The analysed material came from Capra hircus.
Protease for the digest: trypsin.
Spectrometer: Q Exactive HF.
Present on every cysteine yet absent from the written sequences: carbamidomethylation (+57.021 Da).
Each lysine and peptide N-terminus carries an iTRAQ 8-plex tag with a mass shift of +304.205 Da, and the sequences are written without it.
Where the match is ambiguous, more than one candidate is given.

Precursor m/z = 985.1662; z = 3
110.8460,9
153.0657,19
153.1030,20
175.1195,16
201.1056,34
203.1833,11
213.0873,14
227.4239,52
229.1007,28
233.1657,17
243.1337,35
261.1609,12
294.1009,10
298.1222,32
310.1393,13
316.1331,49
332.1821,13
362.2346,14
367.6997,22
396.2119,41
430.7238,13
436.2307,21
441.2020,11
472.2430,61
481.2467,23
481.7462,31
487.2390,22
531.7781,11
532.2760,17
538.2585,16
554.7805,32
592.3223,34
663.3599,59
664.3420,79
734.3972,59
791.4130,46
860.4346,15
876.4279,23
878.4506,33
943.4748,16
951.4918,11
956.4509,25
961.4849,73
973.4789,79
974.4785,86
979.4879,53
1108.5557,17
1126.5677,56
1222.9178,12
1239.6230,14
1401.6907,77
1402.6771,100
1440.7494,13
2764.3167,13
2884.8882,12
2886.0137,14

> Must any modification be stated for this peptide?
No, none.

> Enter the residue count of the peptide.
Peptide length = 25 residues.

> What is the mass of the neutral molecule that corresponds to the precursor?
2952.477 Da, from (m/z − 1.00728) × 3.

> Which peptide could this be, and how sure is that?
GTEAAGSTFLEAIPMSLPPDVEFNR, probability 99%

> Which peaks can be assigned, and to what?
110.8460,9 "unassigned"
153.0657,19 "unassigned"
153.1030,20 "unassigned"
175.1195,16 "y1"
201.1056,34 "int PM-CO"
203.1833,11 "unassigned"
213.0873,14 "int PD"
227.4239,52 "unassigned"
229.1007,28 "int PM"
233.1657,17 "int FL-CO"
243.1337,35 "int LE"
261.1609,12 "int FL"
294.1009,10 "unassigned"
298.1222,32 "int PMS-H2O"
310.1393,13 "int PPD"
316.1331,49 "int PMS"
332.1821,13 "unassigned"
362.2346,14 "b1"
367.6997,22 "unassigned"
396.2119,41 "unassigned"
430.7238,13 "unassigned"
436.2307,21 "y3"
441.2020,11 "unassigned"
472.2430,61 "unassigned"
481.2467,23 "unassigned"
481.7462,31 "unassigned"
487.2390,22 "y8++"
531.7781,11 "unassigned"
532.2760,17 "unassigned"
538.2585,16 "unassigned"
554.7805,32 "unassigned"
592.3223,34 "b3"
663.3599,59 "b4"
664.3420,79 "y5"
734.3972,59 "b5"
791.4130,46 "b6"
860.4346,15 "b7-H2O"
876.4279,23 "y7"
878.4506,33 "b7"
943.4748,16 "unassigned"
951.4918,11 "unassigned"
956.4509,25 "y8-NH3"
961.4849,73 "b8-H2O"
973.4789,79 "y8"
974.4785,86 "y8 13C"
979.4879,53 "b8"
1108.5557,17 "b9-H2O"
1126.5677,56 "b9"
1222.9178,12 "unassigned"
1239.6230,14 "unassigned"
1401.6907,77 "y12"
1402.6771,100 "unassigned"
1440.7494,13 "unassigned"
2764.3167,13 "unassigned"
2884.8882,12 "unassigned"
2886.0137,14 "unassigned"

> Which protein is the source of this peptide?
Serpin family A member 1 (SERPINA1, A0A452FJ07), residues 366 to 390; number of other genes with the same peptide: 1.

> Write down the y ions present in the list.
y1, y3, y5, y7, y8 and y12.

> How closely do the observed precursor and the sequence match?
The error is -2.6 ppm, given a calculated m/z of 985.1688.

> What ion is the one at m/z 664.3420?
The m/z 664.3420 peak is y5, meaning the last 5 residues (VEFNR), charge 1+.